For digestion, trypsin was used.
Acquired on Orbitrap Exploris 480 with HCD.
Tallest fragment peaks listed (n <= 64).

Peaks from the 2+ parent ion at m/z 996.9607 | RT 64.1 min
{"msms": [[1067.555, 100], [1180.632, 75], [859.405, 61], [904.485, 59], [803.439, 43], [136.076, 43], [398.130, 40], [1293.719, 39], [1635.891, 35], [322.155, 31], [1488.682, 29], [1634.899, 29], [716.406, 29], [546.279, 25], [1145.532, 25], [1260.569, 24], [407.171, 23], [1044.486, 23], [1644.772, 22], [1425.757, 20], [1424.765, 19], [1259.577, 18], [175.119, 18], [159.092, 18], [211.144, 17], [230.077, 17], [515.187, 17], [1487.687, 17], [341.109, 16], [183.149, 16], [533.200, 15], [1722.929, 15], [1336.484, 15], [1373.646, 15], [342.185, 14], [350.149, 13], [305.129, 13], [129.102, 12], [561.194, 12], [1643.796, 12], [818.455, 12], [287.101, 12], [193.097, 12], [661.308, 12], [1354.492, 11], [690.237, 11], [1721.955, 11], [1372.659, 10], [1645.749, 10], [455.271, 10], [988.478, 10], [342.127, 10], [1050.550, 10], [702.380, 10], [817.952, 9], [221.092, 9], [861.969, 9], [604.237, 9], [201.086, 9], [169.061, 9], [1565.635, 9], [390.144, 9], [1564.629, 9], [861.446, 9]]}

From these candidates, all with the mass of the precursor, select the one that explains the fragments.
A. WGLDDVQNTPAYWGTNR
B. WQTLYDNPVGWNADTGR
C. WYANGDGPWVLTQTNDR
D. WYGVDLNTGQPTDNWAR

It's D: WYGVDLNTGQPTDNWAR. Matches among the b and y ions: 1 for A, 1 for B, 5 for C and 11 for D.

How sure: high, 99%
Explained peaks:
175.12 → y1
546.28 → y4
661.31 → y5
859.41 → y7
1044.49 → y9
1145.53 → y10
1259.58 → y11
1372.66 → y12
1487.69 → y13
350.15 → b2
407.17 → b3
322.16 → a2
136.08 → imm Y
159.09 → imm W
1488.68 → y13 13C